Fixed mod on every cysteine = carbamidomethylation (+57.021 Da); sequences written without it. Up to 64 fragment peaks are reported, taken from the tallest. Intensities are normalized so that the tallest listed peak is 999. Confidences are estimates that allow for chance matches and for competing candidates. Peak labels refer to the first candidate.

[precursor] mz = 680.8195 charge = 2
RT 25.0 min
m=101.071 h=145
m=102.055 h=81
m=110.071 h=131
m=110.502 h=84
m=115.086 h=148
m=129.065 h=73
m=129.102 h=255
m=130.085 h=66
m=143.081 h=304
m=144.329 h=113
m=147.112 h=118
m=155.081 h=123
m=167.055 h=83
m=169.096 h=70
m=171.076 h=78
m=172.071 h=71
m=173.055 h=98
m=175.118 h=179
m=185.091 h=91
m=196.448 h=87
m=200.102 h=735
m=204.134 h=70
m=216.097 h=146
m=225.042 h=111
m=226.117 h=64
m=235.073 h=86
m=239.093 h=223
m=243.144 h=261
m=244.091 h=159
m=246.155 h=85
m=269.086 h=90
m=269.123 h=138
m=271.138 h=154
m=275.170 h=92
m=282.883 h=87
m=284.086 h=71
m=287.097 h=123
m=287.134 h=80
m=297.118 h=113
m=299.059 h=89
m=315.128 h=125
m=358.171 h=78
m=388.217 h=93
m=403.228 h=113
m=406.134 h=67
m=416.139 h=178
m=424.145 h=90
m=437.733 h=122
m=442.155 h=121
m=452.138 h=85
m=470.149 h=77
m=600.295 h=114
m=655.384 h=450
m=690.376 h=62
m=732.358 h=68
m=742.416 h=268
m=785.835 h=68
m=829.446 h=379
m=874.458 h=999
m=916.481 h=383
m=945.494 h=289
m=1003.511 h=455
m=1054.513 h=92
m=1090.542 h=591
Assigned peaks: 147.112 (y(1)); 204.134 (y(2)); 275.170 (y(3)); 403.228 (y(4)); 690.376 (y(7)); 874.458 (y(9)); 437.733 (y(9)++); 945.494 (y(10)); 173.055 (b(2)); 287.097 (b(3)); 416.139 (b(4)); 129.102 (y(1)-H2O); 130.085 (y(1)-NH3); 269.086 (b(3)-H2O); 470.149 (b(5)-NH3); 297.118 (int(NEA-H2O)); 315.128 (int(NEA)); 600.295 (int(PSSSLQ)); 101.071 (Imm-Q); 102.055 (Imm-E)
Putative peptide: DGNEAPSSSLQAGK 0.99
Modified residues: none
Molecular formula: C54H89N17O24
Monoisotopic mass: 1359.6266 Da
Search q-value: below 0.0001
Protein's organism: Sparus aurata
Order not shown by the fragments: D1-G2, P6-S7, S8-L10
Likely also present: AAGASSSSSPAQLAR/2 at m/z 680.84, with 143.081 (b(2)); 175.118 (y(1)); 200.102 (b(3)); 246.155 (y(2)); 271.138 (b(4)); 358.171 (b(5)); 655.384 (y(6)); 742.416 (y(7)); 829.446 (y(8)); 916.481 (y(9)); 1003.511 (y(10)); 1090.542 (y(11))

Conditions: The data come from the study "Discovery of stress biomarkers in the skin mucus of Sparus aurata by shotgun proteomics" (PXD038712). The sample was prepared from Sparus aurata. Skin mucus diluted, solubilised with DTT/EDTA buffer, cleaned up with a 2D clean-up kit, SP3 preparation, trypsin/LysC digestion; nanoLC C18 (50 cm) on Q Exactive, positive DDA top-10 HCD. Conditions of this sample: material: skin mucus; treatment: hypoxia. Cleavage enzyme: trypsin. Spectra were acquired on Q Exactive.